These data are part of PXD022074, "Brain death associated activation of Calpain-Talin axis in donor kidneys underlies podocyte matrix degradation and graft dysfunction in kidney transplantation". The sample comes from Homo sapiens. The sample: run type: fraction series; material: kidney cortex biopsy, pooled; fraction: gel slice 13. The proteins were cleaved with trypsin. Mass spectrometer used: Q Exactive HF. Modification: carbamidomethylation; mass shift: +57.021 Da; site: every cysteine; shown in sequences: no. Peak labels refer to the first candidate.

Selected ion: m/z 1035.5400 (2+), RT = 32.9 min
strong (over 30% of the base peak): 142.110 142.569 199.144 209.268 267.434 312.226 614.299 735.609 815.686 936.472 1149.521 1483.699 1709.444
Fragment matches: 614.30 is y5; 936.47 is y15++; 199.14 is b2 +VV; 312.23 is b3 +I
Leading candidate: VVIFQQEQENKIQSHSR, probability 90%
Modifications: none
Chemical formula: C89H144N28O29
Monoisotopic mass: 2069.0654 Da
Intensity explained: 37%
Cleavages seen: 3 of 16
Source protein: Serine/threonine-protein phosphatase 2A 55 kDa regulatory subunit B alpha isoform (PPP2R2A, P63151)
Location: 52-68
Taxon: Homo sapiens
Measured neutral mass: 2069.065 Da